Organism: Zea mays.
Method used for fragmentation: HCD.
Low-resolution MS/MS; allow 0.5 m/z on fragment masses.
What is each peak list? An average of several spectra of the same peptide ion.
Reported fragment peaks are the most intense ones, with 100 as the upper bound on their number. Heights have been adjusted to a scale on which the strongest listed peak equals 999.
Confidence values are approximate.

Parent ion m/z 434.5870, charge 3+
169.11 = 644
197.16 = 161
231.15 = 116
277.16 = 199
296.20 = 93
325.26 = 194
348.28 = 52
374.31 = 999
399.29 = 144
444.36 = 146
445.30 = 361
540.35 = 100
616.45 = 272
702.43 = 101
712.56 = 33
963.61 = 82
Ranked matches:
1. LKPAFEEIAVGK [90%]
PTMs: none
Chemical formula: C61H100N14O17
Monoisotopic mass: 1300.7391 Da
Residues whose order the peaks leave open: L1-P3, A4-E6, E7-I8, A9-K12
Assigned peaks:
374.31 y4
399.29 b7-H2O²⁺
540.35 b5-NH3
616.45 y6
963.61 y9